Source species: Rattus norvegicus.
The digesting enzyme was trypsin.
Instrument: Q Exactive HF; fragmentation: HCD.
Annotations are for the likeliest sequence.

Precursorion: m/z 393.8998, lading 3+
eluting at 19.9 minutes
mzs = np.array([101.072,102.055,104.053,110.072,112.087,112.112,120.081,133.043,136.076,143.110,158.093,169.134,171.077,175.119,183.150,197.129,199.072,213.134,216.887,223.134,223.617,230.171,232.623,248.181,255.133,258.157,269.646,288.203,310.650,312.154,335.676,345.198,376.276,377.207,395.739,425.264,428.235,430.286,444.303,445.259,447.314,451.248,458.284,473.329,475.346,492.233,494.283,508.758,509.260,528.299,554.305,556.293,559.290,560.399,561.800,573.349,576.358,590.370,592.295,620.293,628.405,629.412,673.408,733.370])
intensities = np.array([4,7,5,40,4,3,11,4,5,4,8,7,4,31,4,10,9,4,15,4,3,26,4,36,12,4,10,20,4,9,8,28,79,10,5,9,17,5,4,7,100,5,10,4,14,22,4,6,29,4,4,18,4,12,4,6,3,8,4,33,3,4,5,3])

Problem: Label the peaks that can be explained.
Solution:
mz,ion
376.276,y1
447.314,y2
560.399,y3
377.207,b1
492.233,b2
620.293,b4
733.370,b5
430.286,y2-NH3
428.235,b2-CH4SO
556.293,b4-CH4SO
592.295,a4
104.053,M immonium
230.171,cleaved tag

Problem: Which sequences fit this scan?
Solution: (+229.16)-M(+15.99)DGALAK(+229.16)
Certainty: very high, 99%

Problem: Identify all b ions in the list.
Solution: b1, b2, b4 and b5.

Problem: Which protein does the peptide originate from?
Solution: RCG60691 (rCG_60691, A6JJM0), residues 1 to 7.